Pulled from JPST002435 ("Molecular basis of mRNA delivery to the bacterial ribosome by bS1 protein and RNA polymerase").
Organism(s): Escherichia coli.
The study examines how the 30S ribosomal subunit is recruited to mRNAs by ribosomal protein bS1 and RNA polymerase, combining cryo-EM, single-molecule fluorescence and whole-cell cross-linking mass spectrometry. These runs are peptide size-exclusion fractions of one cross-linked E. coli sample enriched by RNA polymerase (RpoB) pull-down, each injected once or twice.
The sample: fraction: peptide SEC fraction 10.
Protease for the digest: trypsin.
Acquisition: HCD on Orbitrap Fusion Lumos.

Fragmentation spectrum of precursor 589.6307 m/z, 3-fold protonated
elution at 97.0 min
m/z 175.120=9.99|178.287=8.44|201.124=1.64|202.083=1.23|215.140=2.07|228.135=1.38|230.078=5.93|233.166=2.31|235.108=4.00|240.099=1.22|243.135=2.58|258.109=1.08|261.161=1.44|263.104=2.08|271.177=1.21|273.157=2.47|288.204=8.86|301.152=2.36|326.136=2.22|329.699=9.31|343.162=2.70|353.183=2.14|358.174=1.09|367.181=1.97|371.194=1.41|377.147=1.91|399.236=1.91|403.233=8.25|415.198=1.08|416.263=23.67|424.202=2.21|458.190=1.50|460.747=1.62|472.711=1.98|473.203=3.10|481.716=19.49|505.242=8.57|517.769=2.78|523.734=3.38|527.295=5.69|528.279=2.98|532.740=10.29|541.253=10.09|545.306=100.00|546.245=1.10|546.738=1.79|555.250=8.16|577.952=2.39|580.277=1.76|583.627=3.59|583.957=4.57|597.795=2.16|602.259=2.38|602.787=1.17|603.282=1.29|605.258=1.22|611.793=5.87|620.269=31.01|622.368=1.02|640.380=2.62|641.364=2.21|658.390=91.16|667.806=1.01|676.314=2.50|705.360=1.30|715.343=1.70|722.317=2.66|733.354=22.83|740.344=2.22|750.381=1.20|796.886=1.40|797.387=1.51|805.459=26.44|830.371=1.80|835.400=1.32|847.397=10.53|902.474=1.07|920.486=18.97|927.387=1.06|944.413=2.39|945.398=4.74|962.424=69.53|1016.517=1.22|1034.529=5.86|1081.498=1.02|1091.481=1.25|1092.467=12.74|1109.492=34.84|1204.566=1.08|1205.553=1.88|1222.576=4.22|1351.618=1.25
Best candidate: KGDGFDLNDFLEQLR (99%)
Modified residues: none | Cleavages seen: 12 of 14 | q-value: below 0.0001 | Observed mass: 1765.870 Da
Assignments:
y4	545.306
y5	658.390
b9	962.424
b10	1109.492
b6	620.269
y6	805.459
y3	416.263
b7	733.354
b9²⁺	481.716
y7	920.486
b10-NH3	1092.467
b8	847.397
y1	175.120
y5²⁺	329.699
y2	288.204
b5	505.242
y6²⁺	403.233
b10²⁺	555.250
internal-ND	230.078
b11²⁺	611.793
y8	1034.529
y4-H2O	527.295
b9-NH3	945.398
parent-NH3³⁺	583.957
b11	1222.576
internal-FD-CO	235.108
parent-H2O³⁺	583.627
b9-NH3²⁺	473.203
y4-NH3	528.279
y8²⁺	517.769
internal-DLN	343.162
y5-H2O	640.380
internal-LE	243.135
b12²⁺	676.314
y4²⁺	273.157
b9-H2O	944.413
b6-H2O	602.259
b3	301.152
internal-FL-CO	233.166
b13²⁺	740.344
b8²⁺	424.202
y5-NH3	641.364
internal-LEQ-H2O	353.183
internal-FD	263.104
internal-LE-CO	215.140
b9-H2O²⁺	472.711
b7²⁺	367.181
y3-NH3	399.236
internal-NDF	377.147
b11-NH3	1205.553
b8-NH3	830.371
b10-NH3²⁺	546.738
b7-H2O	715.343
y7²⁺	460.747
b14²⁺ isotope	797.387
internal-DLND	458.190
internal-FL	261.161
internal-LEQ	371.194
b14²⁺	796.886
internal-LN	228.135
y11²⁺	705.360
b11-NH3²⁺	603.282
b10-H2O	1091.481
b12	1351.618
internal-ND-CO	202.083
internal-EQ-H2O	240.099
y8-H2O	1016.517
y2-NH3	271.177
b11-H2O²⁺	602.787
b10-H2O²⁺	546.245
b4	358.174
internal-EQ	258.109
b8-H2O²⁺	415.198
b11-H2O	1204.566
y7-H2O	902.474
a10	1081.498
b12-NH3²⁺	667.806